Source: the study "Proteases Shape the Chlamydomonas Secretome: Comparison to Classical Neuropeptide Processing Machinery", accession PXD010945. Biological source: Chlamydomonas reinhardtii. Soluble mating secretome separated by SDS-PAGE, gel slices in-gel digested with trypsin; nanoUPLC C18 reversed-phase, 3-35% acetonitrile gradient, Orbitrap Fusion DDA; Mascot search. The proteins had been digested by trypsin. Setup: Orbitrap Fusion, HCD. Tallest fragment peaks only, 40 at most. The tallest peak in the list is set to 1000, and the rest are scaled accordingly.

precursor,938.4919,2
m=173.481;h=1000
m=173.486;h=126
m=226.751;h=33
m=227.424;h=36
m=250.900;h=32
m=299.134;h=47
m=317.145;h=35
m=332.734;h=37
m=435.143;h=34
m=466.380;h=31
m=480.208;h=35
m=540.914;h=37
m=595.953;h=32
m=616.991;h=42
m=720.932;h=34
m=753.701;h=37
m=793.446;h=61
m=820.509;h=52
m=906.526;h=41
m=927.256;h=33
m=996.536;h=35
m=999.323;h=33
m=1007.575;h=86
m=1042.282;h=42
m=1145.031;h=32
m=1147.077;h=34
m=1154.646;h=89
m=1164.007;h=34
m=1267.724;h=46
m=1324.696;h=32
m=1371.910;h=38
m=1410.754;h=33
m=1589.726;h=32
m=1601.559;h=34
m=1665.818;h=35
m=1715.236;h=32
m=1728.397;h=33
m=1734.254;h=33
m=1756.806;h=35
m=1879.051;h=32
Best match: TSQYELFTLTTW(+31.99)LLK (likely)
Fragment annotation:
| m/z | ion |
|---|---|
| 299.13 | b3-H2O |
| 317.15 | b3 |
| 480.21 | b4 |
| 793.45 | y6 |
| 906.53 | y7 |
| 1007.58 | y8 |
| 1154.65 | y9 |
| 1267.72 | y10 |